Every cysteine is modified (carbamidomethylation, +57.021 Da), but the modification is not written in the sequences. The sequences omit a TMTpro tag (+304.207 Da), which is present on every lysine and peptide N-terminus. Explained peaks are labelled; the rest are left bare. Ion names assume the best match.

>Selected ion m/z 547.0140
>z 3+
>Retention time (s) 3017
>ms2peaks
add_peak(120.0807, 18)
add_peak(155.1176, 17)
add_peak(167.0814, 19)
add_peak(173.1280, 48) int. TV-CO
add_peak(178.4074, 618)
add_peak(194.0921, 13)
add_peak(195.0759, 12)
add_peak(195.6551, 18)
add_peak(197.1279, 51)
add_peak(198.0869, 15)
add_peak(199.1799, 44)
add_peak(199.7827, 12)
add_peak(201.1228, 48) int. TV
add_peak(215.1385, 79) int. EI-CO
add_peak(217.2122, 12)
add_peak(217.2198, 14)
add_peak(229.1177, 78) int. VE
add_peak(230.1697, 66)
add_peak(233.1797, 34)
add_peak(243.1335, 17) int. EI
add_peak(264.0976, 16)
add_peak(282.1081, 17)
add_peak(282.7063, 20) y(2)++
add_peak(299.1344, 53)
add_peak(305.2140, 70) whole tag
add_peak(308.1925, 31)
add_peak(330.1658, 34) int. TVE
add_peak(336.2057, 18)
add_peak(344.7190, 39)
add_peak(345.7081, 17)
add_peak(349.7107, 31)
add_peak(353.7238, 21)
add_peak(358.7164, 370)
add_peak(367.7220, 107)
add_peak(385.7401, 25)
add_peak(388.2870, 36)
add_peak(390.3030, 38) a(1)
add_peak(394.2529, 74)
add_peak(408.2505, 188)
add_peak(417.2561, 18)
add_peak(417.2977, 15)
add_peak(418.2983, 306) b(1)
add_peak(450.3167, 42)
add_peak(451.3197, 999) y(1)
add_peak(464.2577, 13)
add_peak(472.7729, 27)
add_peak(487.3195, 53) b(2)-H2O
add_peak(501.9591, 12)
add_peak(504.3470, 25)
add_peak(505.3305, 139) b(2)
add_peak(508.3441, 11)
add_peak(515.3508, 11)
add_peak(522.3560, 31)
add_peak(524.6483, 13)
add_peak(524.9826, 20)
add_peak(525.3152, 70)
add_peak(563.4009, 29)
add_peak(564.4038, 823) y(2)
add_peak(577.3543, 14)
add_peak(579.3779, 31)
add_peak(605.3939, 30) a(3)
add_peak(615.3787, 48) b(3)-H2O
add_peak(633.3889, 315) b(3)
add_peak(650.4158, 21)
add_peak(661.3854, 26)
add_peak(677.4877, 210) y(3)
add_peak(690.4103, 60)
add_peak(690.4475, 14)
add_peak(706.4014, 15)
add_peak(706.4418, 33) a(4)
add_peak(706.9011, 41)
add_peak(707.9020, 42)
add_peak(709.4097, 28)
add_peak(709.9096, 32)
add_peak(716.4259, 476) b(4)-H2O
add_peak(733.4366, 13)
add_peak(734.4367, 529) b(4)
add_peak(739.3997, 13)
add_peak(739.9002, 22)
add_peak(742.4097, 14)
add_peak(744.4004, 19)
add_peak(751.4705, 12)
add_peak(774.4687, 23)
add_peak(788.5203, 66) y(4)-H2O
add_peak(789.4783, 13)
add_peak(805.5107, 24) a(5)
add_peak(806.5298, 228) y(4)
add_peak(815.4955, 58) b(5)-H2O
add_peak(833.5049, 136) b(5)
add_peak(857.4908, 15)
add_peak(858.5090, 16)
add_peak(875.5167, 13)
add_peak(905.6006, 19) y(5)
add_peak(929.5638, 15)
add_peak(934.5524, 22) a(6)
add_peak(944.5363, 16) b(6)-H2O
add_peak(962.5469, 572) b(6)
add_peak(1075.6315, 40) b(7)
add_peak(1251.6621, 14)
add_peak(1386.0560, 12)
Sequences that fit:
1. ISQTVEILK (0.99)
Chemical formula: C62[13C]14H133N13[15N]4O21; Calculated mass: 1638.0213 Da; Explained intensity: 66%; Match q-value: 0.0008; Protein's organism: Homo sapiens; Neutral mass: 1638.020 Da

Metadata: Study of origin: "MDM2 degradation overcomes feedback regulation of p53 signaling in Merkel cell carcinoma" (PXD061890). The sample originates from Homo sapiens. The proteins had been digested by trypsin. Spectra were acquired by HCD fragmentation; the instrument was Orbitrap Fusion Lumos.